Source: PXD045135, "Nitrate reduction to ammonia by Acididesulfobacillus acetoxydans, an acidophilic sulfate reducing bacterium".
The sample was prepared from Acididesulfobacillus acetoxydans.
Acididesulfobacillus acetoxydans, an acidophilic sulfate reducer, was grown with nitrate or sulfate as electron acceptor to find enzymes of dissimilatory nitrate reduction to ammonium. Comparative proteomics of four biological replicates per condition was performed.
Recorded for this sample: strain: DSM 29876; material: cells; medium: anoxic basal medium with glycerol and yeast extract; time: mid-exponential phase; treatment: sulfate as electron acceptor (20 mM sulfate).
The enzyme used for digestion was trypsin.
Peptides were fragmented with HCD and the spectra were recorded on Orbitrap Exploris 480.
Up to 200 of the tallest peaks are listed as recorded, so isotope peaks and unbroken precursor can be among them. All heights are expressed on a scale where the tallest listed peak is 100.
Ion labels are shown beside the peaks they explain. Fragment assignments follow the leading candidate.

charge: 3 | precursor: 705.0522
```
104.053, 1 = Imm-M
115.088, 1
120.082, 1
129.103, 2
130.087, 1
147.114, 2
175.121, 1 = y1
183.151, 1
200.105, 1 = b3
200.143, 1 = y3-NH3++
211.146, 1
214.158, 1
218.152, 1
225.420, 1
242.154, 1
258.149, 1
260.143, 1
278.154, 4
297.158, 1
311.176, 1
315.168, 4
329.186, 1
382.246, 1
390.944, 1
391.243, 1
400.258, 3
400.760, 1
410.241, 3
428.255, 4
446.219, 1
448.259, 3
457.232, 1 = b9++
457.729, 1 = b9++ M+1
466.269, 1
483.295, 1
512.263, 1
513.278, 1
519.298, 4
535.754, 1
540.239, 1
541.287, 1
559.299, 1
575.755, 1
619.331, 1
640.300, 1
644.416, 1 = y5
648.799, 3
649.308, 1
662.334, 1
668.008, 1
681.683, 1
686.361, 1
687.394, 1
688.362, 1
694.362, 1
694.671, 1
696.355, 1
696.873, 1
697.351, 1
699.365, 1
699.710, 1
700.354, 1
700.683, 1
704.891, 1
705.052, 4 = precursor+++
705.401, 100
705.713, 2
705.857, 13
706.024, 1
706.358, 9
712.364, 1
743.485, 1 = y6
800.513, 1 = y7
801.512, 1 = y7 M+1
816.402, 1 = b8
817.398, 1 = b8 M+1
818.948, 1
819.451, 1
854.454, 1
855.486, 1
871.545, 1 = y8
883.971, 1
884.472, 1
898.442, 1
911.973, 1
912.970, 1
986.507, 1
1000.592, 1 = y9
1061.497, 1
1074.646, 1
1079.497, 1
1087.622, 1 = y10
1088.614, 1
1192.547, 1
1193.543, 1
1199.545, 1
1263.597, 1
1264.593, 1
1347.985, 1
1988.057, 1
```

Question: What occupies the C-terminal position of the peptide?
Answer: R, that is, arginine.

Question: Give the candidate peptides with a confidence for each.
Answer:
  GAAEKVEMPISEAGVEVIKR [0.99]